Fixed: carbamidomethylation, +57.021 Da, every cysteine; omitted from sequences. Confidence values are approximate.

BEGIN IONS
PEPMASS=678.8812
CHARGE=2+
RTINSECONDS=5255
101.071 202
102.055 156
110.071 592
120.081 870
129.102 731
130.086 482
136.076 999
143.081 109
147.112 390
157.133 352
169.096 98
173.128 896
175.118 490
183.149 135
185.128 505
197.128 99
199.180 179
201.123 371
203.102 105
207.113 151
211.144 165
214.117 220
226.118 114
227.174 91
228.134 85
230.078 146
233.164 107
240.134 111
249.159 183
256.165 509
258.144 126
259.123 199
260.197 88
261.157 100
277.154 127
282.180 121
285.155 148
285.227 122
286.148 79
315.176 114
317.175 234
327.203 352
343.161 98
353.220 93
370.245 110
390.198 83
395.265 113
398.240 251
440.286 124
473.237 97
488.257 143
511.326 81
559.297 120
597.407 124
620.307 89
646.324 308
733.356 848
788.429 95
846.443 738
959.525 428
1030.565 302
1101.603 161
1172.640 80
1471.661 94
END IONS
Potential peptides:
* ALAAALLSSAGQQR [confident]
Mods: none; Elemental formula: C57H101N19O19; Theoretical neutral mass: 1355.7521 Da; Intensity explained: 39%; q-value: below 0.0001; Organism: Schistosoma mansoni
Ion assignments:
- 733.36: y7
- 846.44: y8
- 256.17: b3
- 185.13: b2
- 175.12: y1
- 959.53: y9
- 157.13: a2
- 327.20: b4
- 646.32: y6
- 1030.57: y10
- 398.24: b5
- 214.12: int(AAA)
- 101.07: immonium Q
- 1101.60: y11
- 488.26: y4
- 559.30: y5
- 370.25: a5
- 511.33: b6
- 1172.64: y12
- 286.15: y2-17

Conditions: The sample was prepared from Schistosoma mansoni. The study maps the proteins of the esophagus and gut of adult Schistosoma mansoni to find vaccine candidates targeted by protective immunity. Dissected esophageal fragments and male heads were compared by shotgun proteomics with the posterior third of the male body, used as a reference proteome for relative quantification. The sample: material: male head; time: adult, 45 days after mouse infection; sex: male. The proteins underwent trypsin digestion.